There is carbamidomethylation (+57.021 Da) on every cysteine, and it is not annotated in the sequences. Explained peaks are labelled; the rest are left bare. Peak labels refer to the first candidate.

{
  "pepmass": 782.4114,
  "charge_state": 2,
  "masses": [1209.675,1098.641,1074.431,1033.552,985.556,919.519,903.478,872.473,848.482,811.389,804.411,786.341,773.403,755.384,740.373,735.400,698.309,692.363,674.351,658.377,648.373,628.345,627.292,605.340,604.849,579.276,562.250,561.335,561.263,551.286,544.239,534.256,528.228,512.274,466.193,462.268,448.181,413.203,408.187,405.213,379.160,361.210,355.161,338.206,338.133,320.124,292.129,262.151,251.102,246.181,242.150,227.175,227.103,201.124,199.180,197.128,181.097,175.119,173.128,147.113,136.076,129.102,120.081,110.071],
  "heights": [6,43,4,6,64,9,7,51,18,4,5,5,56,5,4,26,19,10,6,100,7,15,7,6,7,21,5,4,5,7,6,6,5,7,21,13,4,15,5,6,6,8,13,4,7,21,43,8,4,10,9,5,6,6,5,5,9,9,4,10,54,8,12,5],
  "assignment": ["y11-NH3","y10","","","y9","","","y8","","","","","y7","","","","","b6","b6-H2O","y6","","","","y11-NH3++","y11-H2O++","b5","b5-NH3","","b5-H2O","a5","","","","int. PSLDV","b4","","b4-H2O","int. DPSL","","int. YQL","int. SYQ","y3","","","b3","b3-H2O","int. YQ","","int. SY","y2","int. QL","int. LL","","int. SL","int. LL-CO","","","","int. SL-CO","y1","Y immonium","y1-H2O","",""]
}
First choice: SSYQLLVDPSLDVK - 99%
PTMs: none; Formula: C70H114N16O24; Bonds covered: 9 of 13; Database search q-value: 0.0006; Stretches of unproven order: S1-Y3, P9-L11

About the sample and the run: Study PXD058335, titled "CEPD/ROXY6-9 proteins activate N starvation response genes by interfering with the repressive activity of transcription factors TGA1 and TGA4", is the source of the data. Biological source: Arabidopsis thaliana. Recorded for this sample: strain: Col-0; material: root; treatment: biotin 150 µM, 1 h; extract: streptavidin pull-down of biotinylated proteins. The digesting enzyme was trypsin. Instrument for these spectra: Q Exactive HF. Note that fragments of known charge are reported as if singly charged.